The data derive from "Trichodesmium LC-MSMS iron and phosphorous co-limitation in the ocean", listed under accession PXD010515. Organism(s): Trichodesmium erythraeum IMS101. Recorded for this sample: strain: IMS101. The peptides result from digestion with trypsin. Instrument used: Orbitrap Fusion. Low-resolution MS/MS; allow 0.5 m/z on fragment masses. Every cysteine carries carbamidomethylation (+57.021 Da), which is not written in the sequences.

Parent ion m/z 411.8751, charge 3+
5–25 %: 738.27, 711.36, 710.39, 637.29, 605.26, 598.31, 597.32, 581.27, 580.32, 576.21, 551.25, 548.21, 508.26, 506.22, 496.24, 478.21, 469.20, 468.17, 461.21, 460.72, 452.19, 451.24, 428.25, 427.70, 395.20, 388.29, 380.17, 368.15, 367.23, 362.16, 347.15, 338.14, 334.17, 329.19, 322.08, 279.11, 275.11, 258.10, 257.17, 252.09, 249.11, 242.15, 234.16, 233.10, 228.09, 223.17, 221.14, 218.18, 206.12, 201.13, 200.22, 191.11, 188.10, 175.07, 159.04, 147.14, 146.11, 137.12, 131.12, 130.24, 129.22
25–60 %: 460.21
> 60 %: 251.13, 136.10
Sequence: DYTGSLHLEAK
Confidence in the match: 99%
Mods: none; Theoretical neutral mass: 1232.6037 Da; Mass error: -0.2 ppm; Share of listed intensity explained: 47%; Cleavages seen: 8 of 10; Protein match: D-3-phosphoglycerate dehydrogenase (Tery_4196, Q10X24); Protein's organism: Trichodesmium erythraeum; Order not shown by the fragments: D1-Y2, G4-S5
Fragment assignments: Y immonium 136.10 | y1 147.14 | y2 218.18 | a2 251.13 | b2 279.11 | y3-H2O 329.19 | y3 347.15 | b3-H2O 362.16 | b3 380.17 | y8++ 427.70 | y4 460.21 | y9++ 478.21 | b5-H2O 506.22 | y5-NH3 580.32 | y5 597.32 | y5 isotope 598.31 | b6 637.29 | y6 710.39